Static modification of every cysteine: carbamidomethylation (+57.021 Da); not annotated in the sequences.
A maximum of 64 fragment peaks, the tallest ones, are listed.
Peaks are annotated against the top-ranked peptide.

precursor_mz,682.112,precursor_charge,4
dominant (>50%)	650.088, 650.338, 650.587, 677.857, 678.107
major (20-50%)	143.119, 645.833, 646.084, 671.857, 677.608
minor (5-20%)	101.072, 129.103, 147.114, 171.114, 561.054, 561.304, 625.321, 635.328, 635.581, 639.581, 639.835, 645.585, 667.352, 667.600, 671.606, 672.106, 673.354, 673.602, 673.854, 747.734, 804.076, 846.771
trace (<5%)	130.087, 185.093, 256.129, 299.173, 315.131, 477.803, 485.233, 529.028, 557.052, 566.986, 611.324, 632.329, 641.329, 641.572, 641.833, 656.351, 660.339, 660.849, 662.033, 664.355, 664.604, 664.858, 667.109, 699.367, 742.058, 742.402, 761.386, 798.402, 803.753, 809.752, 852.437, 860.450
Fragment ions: y1 147.114, y5 632.329, y6 761.386, y7 860.450, y13+++ 566.986, y15+++ 662.033, y17+++ 747.734, y19+++ 809.752, y20+++ 852.437, y20++++ 639.581, y21++++ 664.355, b2 171.114, b3 299.173, b5 485.233, y1-H2O 129.103, y1-NH3 130.087, a2 143.119, prec-H2O++++ 677.608, prec-NH3++++ 677.857, int. QAD 315.131, imm Q 101.072, y20++++ 13C 639.835, y21++++ 13C 664.604, y21++++ 13C2 664.858, prec-NH3++++ 13C 678.107
Best hit: AVQADQERERQRRLEVEREAEK - 90%
PTMs: none
Molecular formula: C110H189N41O40
Monoisotopic mass: 2724.4016 Da
Intensity explained: 41%
Cleavages seen: 10 of 21
Species: Homo sapiens
Measured neutral mass: 2724.419 Da
Stretches of unproven order: A4-D5, Q6-E7, R8-E9, R10-E15, R18-E21

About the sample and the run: The biological material was derived from Homo sapiens. Experimental condition: method: Q Exactive, LC-MS/MS. enzyme=trypsin. The method of fragmentation was HCD.